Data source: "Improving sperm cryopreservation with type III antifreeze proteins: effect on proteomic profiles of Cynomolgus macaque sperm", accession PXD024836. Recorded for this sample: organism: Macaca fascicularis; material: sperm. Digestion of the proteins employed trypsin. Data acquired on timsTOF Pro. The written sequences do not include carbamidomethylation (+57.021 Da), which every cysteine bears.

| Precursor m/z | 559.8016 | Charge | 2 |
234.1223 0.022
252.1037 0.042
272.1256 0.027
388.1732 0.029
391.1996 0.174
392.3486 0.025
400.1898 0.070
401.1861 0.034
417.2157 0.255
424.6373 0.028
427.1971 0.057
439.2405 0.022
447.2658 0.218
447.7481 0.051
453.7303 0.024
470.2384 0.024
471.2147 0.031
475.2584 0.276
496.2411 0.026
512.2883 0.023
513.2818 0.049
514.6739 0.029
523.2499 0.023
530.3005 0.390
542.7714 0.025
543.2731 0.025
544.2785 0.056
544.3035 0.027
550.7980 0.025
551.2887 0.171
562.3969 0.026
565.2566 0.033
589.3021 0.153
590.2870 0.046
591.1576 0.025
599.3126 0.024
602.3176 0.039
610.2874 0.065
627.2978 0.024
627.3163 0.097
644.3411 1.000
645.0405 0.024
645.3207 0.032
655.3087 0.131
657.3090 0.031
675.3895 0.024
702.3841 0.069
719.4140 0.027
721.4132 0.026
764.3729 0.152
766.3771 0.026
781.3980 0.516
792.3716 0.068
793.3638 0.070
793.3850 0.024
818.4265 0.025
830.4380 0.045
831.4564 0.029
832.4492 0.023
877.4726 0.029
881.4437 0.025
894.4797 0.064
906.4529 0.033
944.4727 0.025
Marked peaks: 644.3411 y5, 781.3980 y6, 530.3005 y4, 475.2584 b4, 417.2157 y3, 447.2658 a4, 391.1996 y6++, 551.2887 prec-NH3++, 589.3021 b5, 764.3729 y6-NH3, 627.3163 y5-NH3, 400.1898 y3-NH3, 702.3841 b6, 894.4797 y7, 447.7481 y7++, 830.4380 b7, 252.1037 int HN, 550.7980 prec-H2O++, 944.4727 b8, 512.2883 y4-H2O
Matches:
* [-18.0106]-EILHNLQNR (70%)